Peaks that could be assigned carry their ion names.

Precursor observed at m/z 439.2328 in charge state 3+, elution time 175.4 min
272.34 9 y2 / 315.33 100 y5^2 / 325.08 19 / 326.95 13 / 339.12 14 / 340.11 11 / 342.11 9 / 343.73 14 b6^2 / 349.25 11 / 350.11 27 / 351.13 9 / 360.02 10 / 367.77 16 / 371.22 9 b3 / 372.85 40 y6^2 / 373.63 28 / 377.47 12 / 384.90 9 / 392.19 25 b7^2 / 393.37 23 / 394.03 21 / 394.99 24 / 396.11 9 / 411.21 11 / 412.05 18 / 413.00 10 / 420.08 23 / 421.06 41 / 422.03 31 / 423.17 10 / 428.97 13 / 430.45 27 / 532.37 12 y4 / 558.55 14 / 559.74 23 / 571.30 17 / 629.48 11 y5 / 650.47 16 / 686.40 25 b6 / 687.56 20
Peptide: RVDTVDPPYPR via the M+1 peak - 0.85; NSAREEGRQLR - 0.10
The fragments do not clearly separate these candidates.
Formula: C58H91N17O18
Explained intensity: 31%
Backbone bonds with an ion: 5 of 10
Measured neutral mass: 1314.677 Da (M+1 peak)

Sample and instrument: Source organism: Homo sapiens. Recorded for this sample: material: carotid atherosclerotic plaque tissue; clinical group: carotid atherosclerosis; method: SDS-PAGE in-gel tryptic digest, label-free LC-MS/MS; fraction: gel band 18. enzyme=trypsin. Peptides were fragmented with CID. Fragments were measured at unit resolution, so match them within 0.5 m/z.